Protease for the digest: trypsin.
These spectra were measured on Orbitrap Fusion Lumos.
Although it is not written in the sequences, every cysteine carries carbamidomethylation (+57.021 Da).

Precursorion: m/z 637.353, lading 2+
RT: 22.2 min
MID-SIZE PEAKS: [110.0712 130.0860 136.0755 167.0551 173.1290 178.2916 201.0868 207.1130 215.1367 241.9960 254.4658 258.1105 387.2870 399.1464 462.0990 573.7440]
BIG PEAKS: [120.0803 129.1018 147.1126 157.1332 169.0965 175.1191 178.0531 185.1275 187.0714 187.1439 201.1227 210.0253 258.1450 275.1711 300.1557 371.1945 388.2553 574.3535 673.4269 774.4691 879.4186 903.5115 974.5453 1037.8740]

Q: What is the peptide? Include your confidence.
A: ADLAETVSVLQK (99%)

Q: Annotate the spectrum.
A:
y1: 147.11
y2: 275.17
y3: 388.26
y5: 574.35
y6: 673.43
y7: 774.47
y8: 903.51
y9: 974.55
b2: 187.07
b3: 300.16
b4: 371.19
y1-H2O: 129.10
y1-NH3: 130.09
y2-NH3: 258.15
internal-LA-CO: 157.13
internal-TV-CO: 173.13
internal-LA: 185.13
internal-AE: 201.09
internal-TV: 201.12